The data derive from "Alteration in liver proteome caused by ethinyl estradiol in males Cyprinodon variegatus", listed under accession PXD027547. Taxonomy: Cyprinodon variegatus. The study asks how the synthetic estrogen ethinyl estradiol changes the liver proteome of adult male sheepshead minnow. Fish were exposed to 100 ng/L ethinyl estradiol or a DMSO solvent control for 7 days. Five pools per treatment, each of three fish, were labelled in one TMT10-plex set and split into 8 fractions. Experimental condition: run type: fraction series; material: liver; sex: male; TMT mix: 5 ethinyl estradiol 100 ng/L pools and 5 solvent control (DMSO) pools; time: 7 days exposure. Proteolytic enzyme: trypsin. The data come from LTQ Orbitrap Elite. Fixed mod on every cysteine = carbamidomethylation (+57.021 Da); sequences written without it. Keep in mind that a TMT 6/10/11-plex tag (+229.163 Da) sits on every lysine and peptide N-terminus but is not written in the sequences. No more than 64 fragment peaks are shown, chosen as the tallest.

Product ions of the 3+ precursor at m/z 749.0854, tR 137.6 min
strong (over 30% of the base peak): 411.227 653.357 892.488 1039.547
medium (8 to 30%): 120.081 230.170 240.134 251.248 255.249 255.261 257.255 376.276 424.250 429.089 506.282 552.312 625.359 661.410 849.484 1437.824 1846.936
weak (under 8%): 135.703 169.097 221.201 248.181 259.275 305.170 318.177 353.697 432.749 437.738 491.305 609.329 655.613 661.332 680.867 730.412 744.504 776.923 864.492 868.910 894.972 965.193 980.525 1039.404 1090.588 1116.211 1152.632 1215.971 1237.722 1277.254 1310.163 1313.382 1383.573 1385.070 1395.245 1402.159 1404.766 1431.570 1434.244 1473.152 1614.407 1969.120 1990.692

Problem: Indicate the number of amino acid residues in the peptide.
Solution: Number of residues: 17.

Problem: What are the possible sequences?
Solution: GHQTPAAFLIMTSGLDK (99%)

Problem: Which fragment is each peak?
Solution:
* 120.081 = F immonium
* 169.097 = internal PA
* 230.170 = whole tag
* 240.134 = internal PAA
* 318.177 = b4-H2O++
* 376.276 = y1+
* 411.227 = b6++
* 424.250 = b2+
* 437.738 = b7-H2O++
* 491.305 = y2+
* 552.312 = b3+
* 625.359 = a4+
* 653.357 = b4+
* 661.410 = y4+
* 849.484 = y6+
* 864.492 = a7+
* 892.488 = b7+
* 980.525 = y7+
* 1039.547 = b8+
* 1152.632 = b9+

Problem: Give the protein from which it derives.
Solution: Zgc:152830 (A0A3Q2CDE8), residues 456 to 472 (other genes whose proteins hold it: 1).